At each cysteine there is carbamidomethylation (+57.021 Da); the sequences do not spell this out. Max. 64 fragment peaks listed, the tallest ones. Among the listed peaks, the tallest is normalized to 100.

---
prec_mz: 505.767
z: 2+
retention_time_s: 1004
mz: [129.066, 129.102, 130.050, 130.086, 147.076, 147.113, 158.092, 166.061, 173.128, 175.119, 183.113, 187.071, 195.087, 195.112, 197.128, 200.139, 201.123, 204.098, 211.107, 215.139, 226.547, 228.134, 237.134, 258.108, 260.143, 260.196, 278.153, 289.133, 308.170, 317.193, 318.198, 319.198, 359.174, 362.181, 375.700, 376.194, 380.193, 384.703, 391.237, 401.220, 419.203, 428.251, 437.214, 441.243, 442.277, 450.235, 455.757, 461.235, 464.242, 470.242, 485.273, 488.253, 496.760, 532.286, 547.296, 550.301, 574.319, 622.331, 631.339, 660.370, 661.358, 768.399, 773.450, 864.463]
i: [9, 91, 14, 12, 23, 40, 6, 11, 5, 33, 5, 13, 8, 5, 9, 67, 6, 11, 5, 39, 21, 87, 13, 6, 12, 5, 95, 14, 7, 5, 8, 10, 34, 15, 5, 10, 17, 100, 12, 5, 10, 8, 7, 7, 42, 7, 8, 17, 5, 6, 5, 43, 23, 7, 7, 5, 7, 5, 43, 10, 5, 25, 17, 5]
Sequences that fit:
* EIHGIKEGQ (confidence 0.99)
PTMs: none | Elemental formula: C43H71N13O15 | Calculated mass: 1009.5193 Da | Matched intensity: 35% | Backbone bonds with an ion: 7 of 8 | Source protein: Pyruvate, phosphate dikinase (Ferpe_0884, H9UBV4) | Peptide ends: one end was not made by the enzyme
Assignments: 147.076: y1+, 204.098: y2+, 461.235: y4+, 574.319: y5+, 631.339: y6+, 768.399: y7+, 384.703: y7++, 441.243: y8++, 380.193: b3+, 437.214: b4+, 550.301: b5+, 864.463: b8+, 129.066: y1-H2O+, 130.050: y1-NH3+, 187.071: y2-NH3+, 375.700: y7-H2O++, 376.194: y7-NH3++, 362.181: b3-H2O+, 419.203: b4-H2O+, 532.286: b5-H2O+, 215.139: a2+, 496.760: p-H2O++, 308.170: IHG internal, 428.251: GIKE internal

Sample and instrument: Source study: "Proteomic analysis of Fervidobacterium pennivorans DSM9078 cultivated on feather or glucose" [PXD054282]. Organism: Fervidobacterium pennivorans DSM 9078. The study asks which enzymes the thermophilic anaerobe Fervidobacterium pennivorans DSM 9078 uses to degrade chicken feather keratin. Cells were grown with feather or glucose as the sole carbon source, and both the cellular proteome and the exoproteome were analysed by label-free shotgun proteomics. Conditions of this sample: strain: DSM 9078; genome: CP003260. Peptides were generated by digestion with trypsin. Instrument of acquisition: Orbitrap Exploris 480.